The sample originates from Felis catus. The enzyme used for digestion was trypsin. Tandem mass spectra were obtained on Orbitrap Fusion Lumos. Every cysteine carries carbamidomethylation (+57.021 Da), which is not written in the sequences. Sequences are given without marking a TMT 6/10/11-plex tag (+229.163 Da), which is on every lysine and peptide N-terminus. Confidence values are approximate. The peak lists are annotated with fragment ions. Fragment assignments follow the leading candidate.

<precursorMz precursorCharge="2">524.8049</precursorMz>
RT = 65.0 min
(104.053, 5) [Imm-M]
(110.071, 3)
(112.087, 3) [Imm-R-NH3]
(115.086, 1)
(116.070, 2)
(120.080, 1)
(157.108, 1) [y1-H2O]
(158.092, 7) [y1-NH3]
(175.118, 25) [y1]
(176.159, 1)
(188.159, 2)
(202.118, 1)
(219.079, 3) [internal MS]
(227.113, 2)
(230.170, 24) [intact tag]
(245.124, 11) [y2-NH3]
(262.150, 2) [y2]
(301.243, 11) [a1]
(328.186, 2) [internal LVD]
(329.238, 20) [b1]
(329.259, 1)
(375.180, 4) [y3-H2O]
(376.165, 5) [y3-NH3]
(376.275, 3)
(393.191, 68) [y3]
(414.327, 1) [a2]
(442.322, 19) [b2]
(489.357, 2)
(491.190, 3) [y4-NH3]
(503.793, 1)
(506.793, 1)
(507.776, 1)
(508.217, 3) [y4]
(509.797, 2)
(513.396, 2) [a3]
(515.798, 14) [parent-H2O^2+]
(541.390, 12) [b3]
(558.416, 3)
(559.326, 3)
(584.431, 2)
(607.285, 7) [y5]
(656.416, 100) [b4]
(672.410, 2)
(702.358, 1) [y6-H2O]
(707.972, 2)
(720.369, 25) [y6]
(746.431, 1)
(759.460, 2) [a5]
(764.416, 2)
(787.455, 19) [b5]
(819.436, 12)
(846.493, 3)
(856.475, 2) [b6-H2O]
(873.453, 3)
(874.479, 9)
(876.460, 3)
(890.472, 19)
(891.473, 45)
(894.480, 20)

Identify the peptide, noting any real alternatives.
VLVDMSR
Conf.: near certain